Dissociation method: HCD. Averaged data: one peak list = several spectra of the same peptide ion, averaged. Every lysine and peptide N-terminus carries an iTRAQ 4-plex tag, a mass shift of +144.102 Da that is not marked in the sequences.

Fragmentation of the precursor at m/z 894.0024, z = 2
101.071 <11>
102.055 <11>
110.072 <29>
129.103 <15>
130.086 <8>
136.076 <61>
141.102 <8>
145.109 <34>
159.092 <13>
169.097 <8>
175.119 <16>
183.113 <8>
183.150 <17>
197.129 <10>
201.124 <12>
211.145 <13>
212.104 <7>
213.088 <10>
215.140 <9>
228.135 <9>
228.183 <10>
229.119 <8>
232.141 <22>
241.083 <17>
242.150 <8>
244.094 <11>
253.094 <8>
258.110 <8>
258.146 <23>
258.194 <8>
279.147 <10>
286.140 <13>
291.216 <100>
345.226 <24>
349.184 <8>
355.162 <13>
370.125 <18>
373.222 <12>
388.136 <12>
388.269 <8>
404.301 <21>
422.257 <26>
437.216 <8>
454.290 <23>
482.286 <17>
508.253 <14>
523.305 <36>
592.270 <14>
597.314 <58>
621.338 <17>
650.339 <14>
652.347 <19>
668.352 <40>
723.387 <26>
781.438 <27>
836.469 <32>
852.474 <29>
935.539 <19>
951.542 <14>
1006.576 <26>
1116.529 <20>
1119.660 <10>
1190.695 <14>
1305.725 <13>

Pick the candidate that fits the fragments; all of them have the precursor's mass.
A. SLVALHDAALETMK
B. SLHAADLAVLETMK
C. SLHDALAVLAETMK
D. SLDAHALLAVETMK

It is C, SLHDALAVLAETMK. A count of matched b and y ions gives 8 for A, 10 for B, 19 for C and 10 for D.

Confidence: 99%
What each peak is: imm E 102.055, imm H 110.072, cleaved tag 145.109, b1 232.141, HD internal 253.094, y1 291.216, b2 345.226, y2 422.257, LHDA internal 437.216, a3 454.290, b3 482.286, y3 523.305, b4 597.314, b5-H2O 650.339, y4 652.347, b5 668.352, y5 723.387, b6 781.438, y6 836.469, b7 852.474, y7 935.539, b8 951.542, y8 1006.576, y9 1119.660, y10 1190.695, y11 1305.725